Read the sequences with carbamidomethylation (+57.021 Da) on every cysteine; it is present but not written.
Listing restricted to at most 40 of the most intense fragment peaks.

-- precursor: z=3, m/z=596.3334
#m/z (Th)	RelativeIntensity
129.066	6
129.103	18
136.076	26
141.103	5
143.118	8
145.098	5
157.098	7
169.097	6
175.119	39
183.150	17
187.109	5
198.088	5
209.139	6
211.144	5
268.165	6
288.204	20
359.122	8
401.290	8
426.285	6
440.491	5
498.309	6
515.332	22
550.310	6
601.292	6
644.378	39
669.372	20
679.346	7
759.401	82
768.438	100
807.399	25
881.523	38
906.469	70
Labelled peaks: 129.103 -> a2, 157.098 -> b2, 175.119 -> y1, 288.204 -> y2, 359.122 -> int(DEN), 401.290 -> y3, 426.285 -> b4, 498.309 -> y4-NH3, 515.332 -> y4, 644.378 -> y5, 759.401 -> y6, 768.438 -> b7, 881.523 -> b8, 906.469 -> y7
First choice: VGIRVQDLFDENILR (prob. 50%) / VGIRVQDIFDENILR (prob. 50%)
These differ only by I and L, which have the same mass.

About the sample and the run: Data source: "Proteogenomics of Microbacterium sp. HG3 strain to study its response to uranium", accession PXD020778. Organism(s): Microbacterium sp. Conditions of this sample: strain: HG3. Digestion was done with trypsin. The instrument was Q Exactive HF.